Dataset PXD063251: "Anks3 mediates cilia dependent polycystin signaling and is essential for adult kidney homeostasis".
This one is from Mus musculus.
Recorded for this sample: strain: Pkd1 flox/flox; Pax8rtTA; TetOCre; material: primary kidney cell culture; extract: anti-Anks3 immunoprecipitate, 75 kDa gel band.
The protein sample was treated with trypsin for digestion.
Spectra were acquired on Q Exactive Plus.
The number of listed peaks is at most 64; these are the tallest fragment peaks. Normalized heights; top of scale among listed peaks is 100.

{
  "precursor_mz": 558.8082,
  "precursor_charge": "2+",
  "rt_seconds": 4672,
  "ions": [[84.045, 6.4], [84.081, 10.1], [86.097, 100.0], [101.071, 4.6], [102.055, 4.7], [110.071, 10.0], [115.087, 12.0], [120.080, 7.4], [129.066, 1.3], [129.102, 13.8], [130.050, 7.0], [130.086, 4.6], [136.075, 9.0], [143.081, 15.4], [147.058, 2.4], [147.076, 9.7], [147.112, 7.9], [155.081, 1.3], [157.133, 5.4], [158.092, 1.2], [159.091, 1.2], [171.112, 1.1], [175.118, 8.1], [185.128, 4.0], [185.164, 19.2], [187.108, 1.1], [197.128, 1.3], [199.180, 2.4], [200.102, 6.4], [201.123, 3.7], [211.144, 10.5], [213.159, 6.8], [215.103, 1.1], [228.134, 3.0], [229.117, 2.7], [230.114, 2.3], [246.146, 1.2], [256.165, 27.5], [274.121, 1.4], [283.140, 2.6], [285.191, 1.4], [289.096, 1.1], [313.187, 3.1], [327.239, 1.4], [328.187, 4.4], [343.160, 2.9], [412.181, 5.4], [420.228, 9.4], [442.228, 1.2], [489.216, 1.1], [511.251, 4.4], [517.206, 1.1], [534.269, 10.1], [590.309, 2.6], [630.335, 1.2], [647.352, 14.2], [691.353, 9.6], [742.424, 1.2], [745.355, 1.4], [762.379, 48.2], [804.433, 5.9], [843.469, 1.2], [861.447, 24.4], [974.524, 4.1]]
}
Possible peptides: {"AALVDINC(pam)VK": "75%"}
Precursor neutral mass: 1115.602 Da
Peak annotations: 84.081 is imm. K-NH3 | 86.097 is imm. L/I | 115.087 is a2 | 129.102 is y1-H2O | 130.086 is y1-NH3 | 143.081 is b2 | 147.112 is y1 | 157.133 is int. AL-CO | 185.128 is int. AL | 185.164 is int. LV-CO | 187.108 is int. VD-CO | 201.123 is int. DI-CO | 213.159 is int. LV | 215.103 is int. VD | 228.134 is int. IN | 229.117 is int. DI | 256.165 is b3 | 274.121 is int. C(pam)V | 289.096 is int. NC(pam) | 328.187 is int. LVD | 343.160 is int. DIN | 420.228 is y3 | 442.228 is int. VDIN | 517.206 is int. DINC(pam) | 534.269 is y4 | 647.352 is y5 | 745.355 is y6-NH3 | 762.379 is y6 | 861.447 is y7 | 974.524 is y8